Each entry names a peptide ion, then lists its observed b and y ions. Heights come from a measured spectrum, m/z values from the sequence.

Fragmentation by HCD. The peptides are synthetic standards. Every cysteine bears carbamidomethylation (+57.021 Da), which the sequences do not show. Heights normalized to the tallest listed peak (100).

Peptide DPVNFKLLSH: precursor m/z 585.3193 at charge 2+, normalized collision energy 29
156.077 = 26 [y1]
213.087 = 13 [b2]
243.109 = 15 [y2]
312.155 = 11 [b3]
356.193 = 5 [y3]
372.724 = 1 [y6²⁺]
426.198 = 7 [b4]
429.745 = 6 [y7²⁺]
469.277 = 7 [y4]
479.279 = 8 [y8²⁺]
527.806 = 100 [y9²⁺]
573.267 = 6 [b5]
597.372 = 8 [y5]
701.362 = 1 [b6]
744.440 = 11 [y6]
814.446 = 4 [b7]
858.483 = 30 [y7]
927.530 = 6 [b8]
957.552 = 7 [y8]
1014.562 = 6 [b9]

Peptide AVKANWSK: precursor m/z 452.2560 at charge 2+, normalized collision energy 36
147.113 = 100 [y1]
171.113 = 25 [b2]
234.145 = 53 [y2]
367.203 = 29 [y6²⁺]
370.245 = 7 [b4]
420.224 = 29 [y3]
534.267 = 31 [y4]
605.304 = 97 [y5]
733.399 = 83 [y6]

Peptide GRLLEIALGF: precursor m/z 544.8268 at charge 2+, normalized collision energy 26
166.086 = 56 [y1]
223.108 = 75 [y2]
336.192 = 19 [y3]
341.716 = 3 [b6²⁺]
377.235 = 21 [b7²⁺]
407.229 = 4 [y4]
433.777 = 9 [b8²⁺]
462.287 = 11 [b9²⁺]
520.313 = 2 [y5]
569.341 = 7 [b5]
682.425 = 24 [b6]
753.462 = 87 [b7]
866.546 = 100 [b8]
923.567 = 50 [b9]

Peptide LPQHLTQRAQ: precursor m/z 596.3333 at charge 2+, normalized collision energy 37
147.076 = 17 [y1]
211.144 = 10 [b2]
339.203 = 7 [b3]
374.215 = 8 [y3]
409.730 = 3 [b7²⁺]
427.236 = 50 [y7²⁺]
476.262 = 10 [b4]
491.265 = 4 [y8²⁺]
502.273 = 12 [y4]
539.791 = 35 [y9²⁺]
589.346 = 3 [b5]
603.321 = 81 [y5]
716.405 = 91 [y6]
853.464 = 100 [y7]
981.522 = 50 [y8]
1078.575 = 15 [y9]

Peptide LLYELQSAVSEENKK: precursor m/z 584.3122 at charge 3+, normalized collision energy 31
147.113 = 7 [y1]
227.175 = 34 [b2]
275.208 = 3 [y2]
367.688 = 3 [y6²⁺]
389.251 = 5 [y3]
390.239 = 2 [b3]
417.222 = 3 [y7²⁺]
452.740 = 1 [y8²⁺]
496.256 = 5 [y9²⁺]
518.293 = 5 [y4]
519.281 = 6 [b4]
560.286 = 9 [y10²⁺]
616.828 = 30 [y11²⁺]
632.365 = 1 [b5]
647.336 = 6 [y5]
681.349 = 25 [y12²⁺]
734.368 = 30 [y6]
760.424 = 1 [b6]
762.881 = 100 [y13²⁺]
819.423 = 19 [y14²⁺]
833.436 = 18 [y7]
847.456 = 1 [b7]
904.473 = 12 [y8]
991.505 = 28 [y9]
1119.564 = 9 [y10]
1232.648 = 6 [y11]
1233.636 = 3 [b11]
1361.691 = 1 [y12]
1362.679 = 1 [b12]

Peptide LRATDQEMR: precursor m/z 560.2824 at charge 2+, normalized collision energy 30
175.119 = 43 [y1]
270.192 = 9 [b2]
306.159 = 93 [y2]
503.740 = 3 [y8²⁺]
557.304 = 100 [b5]
563.261 = 89 [y4]
678.288 = 7 [y5]
685.363 = 10 [b6]
779.335 = 13 [y6]
814.405 = 87 [b7]
850.372 = 50 [y7]
945.446 = 23 [b8]

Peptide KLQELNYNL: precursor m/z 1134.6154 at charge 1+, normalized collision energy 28
370.245 = 18 [b3]
499.287 = 26 [b4]
612.372 = 92 [b5]
726.414 = 45 [b6]
889.478 = 100 [b7]
893.436 = 13 [y7]
1003.521 = 55 [b8]
1006.520 = 10 [y8]

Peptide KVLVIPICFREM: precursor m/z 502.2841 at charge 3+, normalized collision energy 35
150.058 = 4 [y1]
228.171 = 3 [b2]
277.207 = 2 [b5²⁺]
279.101 = 1 [y2]
291.639 = 2 [y4²⁺]
325.734 = 9 [b6²⁺]
341.255 = 9 [b3]
371.654 = 11 [y5²⁺]
428.196 = 1 [y6²⁺]
435.202 = 9 [y3]
440.323 = 48 [b4]
476.723 = 34 [y7²⁺]
533.265 = 1 [y8²⁺]
553.407 = 100 [b5]
582.270 = 33 [y4]
650.460 = 10 [b6]
678.397 = 1 [b11²⁺]
742.301 = 92 [y5]
763.544 = 6 [b7]
855.385 = 16 [y6]
923.575 = 1 [b8]
952.438 = 18 [y7]

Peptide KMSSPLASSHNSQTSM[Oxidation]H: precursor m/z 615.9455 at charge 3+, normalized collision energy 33
156.077 = 100 [y1]
260.143 = 11 [b2]
303.112 = 9 [y2]
347.175 = 5 [b3]
390.144 = 11 [y3]
434.207 = 11 [b4]
479.196 = 12 [y8²⁺]
491.192 = 9 [y4]
513.755 = 11 [b10²⁺]
522.712 = 4 [y9²⁺]
531.260 = 2 [b5]
566.228 = 4 [y10²⁺]
570.777 = 19 [b11²⁺]
601.746 = 9 [y11²⁺]
614.293 = 10 [b12²⁺]
619.250 = 3 [y5]
644.344 = 3 [b6]
658.288 = 3 [y12²⁺]
678.322 = 8 [b13²⁺]
706.282 = 15 [y6]
706.815 = 59 [y13²⁺]
715.381 = 5 [b7]
728.846 = 6 [b14²⁺]
750.331 = 13 [y14²⁺]
772.362 = 6 [b15²⁺]
793.847 = 29 [y15²⁺]
820.325 = 18 [y7]
845.880 = 4 [b16²⁺]
859.367 = 20 [y16²⁺]
889.445 = 9 [b9]
957.384 = 6 [y8]
1044.416 = 4 [y9]
1131.448 = 5 [y10]
1202.485 = 3 [y11]